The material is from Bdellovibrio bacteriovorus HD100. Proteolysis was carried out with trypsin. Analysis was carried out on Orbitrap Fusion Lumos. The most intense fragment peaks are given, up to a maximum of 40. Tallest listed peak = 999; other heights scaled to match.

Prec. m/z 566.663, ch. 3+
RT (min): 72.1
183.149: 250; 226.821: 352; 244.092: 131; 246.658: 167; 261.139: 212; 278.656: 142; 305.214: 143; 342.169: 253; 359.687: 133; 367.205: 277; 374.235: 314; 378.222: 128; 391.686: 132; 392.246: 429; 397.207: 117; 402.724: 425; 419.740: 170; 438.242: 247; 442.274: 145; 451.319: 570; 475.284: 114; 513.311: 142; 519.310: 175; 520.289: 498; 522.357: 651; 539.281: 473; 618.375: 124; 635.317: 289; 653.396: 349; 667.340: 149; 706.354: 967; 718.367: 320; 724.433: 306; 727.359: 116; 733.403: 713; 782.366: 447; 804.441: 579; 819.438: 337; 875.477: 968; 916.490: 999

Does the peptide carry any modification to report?
Yes, it has a TMTpro tag on the N-terminus and a TMTpro tag on K11.

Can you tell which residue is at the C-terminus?
Lysine, K.

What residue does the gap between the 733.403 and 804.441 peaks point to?
Peak-to-peak difference 71.038; matches alanine (A), residue mass 71.037.

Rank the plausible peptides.
(tmtpro)-VDVDAAVAMAK(tmtpro)
Posterior probability: 0.99

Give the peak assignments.
b6 875.477; b4 733.403; y2 522.357; b5 804.441; y1 451.319; y3 653.396; y4 724.433; b2 519.310; tag ion 305.214; b3 618.375
Likely also present: (tmtpro)-SM(ox)QDPIADMLTR/3 at m/z 566.62, with y4 520.289; b2 539.281; y5 635.317; b3 667.340; y6 706.354; b4 782.366; y7 819.438; y8 916.490